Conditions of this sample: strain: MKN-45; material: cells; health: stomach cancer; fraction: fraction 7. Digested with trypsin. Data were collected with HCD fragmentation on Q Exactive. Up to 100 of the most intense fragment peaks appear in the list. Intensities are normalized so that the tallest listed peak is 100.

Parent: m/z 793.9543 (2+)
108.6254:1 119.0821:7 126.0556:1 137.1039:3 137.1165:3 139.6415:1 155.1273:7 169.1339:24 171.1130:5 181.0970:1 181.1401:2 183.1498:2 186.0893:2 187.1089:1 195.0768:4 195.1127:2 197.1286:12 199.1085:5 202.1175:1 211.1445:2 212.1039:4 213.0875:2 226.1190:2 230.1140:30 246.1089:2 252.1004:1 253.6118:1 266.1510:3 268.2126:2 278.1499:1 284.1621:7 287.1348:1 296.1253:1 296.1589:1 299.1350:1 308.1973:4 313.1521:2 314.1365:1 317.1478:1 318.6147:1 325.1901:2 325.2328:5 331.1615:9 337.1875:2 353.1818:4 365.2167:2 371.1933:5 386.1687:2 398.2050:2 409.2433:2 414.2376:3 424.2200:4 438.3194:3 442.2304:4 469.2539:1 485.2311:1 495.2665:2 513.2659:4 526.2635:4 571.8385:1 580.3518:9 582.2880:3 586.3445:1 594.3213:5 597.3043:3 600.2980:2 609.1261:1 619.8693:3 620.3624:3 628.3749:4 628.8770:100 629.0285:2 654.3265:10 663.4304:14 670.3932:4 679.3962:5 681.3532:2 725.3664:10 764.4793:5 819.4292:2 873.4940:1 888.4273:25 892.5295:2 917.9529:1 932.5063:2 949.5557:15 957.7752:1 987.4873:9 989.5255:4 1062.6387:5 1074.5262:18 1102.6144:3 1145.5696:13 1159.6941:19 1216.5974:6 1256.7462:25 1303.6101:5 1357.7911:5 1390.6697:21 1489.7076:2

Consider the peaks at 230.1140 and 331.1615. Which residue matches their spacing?
The gap comes to 101.0475. The residue that fits is threonine (T), residue mass 101.0477.

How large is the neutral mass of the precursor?
1585.894 Da = 2 × (m/z − 1.00728).

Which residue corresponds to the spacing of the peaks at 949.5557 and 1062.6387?
The peaks are 113.0830 apart, matching leucine or isoleucine (L/I) with residue mass 113.0841.

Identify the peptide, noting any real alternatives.
TQTPPLGQTPQLGLK(+8.01) (very strong)

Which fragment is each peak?
137.12 -> y1-H2O | 155.13 -> y1 | 171.11 -> internal LG | 181.10 -> internal TP-H2O | 183.15 -> internal PL-CO | 186.09 -> internal GQ | 195.11 -> internal PP | 199.11 -> internal TP | 202.12 -> a2 | 211.14 -> internal PL | 212.10 -> b2-H2O | 213.09 -> b2-NH3 | 226.12 -> internal PQ | 230.11 -> b2 | 268.21 -> y2 | 278.15 -> internal TPP-H2O | 287.13 -> internal GQT | 296.16 -> internal TPP | 308.20 -> internal PPL | 313.15 -> b3-H2O | 314.14 -> b3-NH3 | 325.23 -> y3 | 331.16 -> b3 | 365.22 -> internal PPLG | 409.24 -> internal TPPL | 424.22 -> internal QTPP | 438.32 -> y4 | 571.84 -> y11-NH3²⁺ | 580.35 -> y11²⁺ | 594.32 -> internal PPLGQT | 619.87 -> y12-H2O²⁺ | 620.36 -> y12-NH3²⁺ | 628.88 -> y12²⁺ | 663.43 -> y6 | 670.39 -> y13-H2O²⁺ | 679.40 -> y13²⁺ | 764.48 -> y7 | 892.53 -> y8 | 949.56 -> y9 | 1062.64 -> y10 | 1159.69 -> y11 | 1256.75 -> y12 | 1357.79 -> y13

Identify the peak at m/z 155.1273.
The ion y1 accounts for m/z 155.1273: the last residue (K), charge 1+.

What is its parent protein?
Eukaryotic translation initiation factor 4 gamma 2 (EIF4G2, P78344), residues 506 to 520.